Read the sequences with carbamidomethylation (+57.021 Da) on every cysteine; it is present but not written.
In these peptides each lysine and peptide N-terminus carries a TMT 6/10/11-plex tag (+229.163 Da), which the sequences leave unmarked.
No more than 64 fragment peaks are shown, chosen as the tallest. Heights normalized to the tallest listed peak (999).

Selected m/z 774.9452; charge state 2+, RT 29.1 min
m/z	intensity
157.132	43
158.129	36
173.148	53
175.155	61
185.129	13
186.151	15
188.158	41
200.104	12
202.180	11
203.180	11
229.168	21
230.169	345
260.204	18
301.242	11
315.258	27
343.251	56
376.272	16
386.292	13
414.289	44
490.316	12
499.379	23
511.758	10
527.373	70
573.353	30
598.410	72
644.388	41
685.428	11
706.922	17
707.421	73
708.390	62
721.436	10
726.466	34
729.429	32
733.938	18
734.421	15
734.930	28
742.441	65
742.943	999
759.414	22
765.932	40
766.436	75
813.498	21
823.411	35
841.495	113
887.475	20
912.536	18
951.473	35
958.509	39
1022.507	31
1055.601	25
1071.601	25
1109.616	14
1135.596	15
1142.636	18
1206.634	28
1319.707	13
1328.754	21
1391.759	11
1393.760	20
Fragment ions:
y1 +K 376.272
y2 +N 490.316
y4 +AM[+15.9949] 708.390
y5 +D 823.411
y6 +Q 951.473
y7 +A 1022.507
y7²⁺ 511.758
y8 +L 1135.596
y9 +A 1206.634
b1 +I 343.251
b2 +A 414.289
b3 +L 527.373
b4 +A 598.410
b5 +Q 726.466
b6 +D 841.495
b7 +A 912.536
y3-CH4SO 573.353
y4-CH4SO 644.388
y5-CH4SO 759.414
y6-CH4SO 887.475
y7-CH4SO 958.509
y8-CH4SO 1071.601
y9-CH4SO 1142.636
b9-CH4SO 1109.616
a1 315.258
a2 386.292
a3 499.379
a6 813.498
precursor-CH4SO²⁺ 742.943
precursor-H2O²⁺ 765.932
precursor-NH3²⁺ 766.436
intact tag 230.169
Proposed peptides: {"IALAQDAM[+15.9949]NK": 0.99}
Monoisotopic mass: 1547.8747 Da
Explained intensity: 77%
Bond coverage: 9 of 9
From protein: Choline transporter-like protein (HaLaN_19956, A0A6A0A0X2)
Precursor neutral mass: 1547.876 Da
Order taken from the database: none

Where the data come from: Experimental condition: organism: Haematococcus pluvialis; material: extracellular vesicles from culture medium; treatment: high light (350 µmol/m2/s) and sodium acetate (45 mM) stress; extract: exosome protein extraction kit, tryptic peptides; method: TMT labelling, HPLC fractionation, LC-MS/MS. The protease here was trypsin.